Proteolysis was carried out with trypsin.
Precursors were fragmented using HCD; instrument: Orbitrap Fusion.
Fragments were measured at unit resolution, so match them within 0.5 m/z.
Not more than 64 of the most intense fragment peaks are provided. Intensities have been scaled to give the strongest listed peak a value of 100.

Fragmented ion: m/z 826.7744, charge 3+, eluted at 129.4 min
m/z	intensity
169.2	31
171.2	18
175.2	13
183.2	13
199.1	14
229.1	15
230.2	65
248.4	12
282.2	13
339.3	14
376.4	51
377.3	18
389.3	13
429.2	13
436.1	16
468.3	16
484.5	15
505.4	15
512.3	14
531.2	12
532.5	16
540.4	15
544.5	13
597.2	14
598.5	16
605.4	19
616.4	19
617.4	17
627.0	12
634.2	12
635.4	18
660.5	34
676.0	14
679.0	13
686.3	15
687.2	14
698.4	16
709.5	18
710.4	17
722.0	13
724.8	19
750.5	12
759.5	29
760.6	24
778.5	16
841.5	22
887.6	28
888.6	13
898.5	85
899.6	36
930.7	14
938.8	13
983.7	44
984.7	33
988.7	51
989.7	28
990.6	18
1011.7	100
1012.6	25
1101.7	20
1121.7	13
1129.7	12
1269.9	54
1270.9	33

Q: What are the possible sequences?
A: (tmt)-FYGEDGLPTPALTQVEAAITR, probability 99%

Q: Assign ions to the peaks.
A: 1011.7 b7; 898.5 b6; 1269.9 y12; 988.7 y9; 899.6 b6 isotope; 660.5 y6; 1270.9 y12 isotope; 759.5 y7; 887.6 y8; 989.7 y9 isotope; 1012.6 b7 isotope; 841.5 b5; 1101.7 y10; 635.4 y12++; 698.4 a4; 540.4 b2; 686.3 y13++; 512.3 a2; 888.6 y8 isotope; 175.2 y1; 389.3 y3

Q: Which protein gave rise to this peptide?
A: Neuferricin (CYB5D2, Q8WUJ1), residues 137 to 157.

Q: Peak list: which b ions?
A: b2, b5, b6 and b7.

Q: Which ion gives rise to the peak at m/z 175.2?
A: m/z 175.2 is assigned as y1, that is, the last residue (R), charge 1+.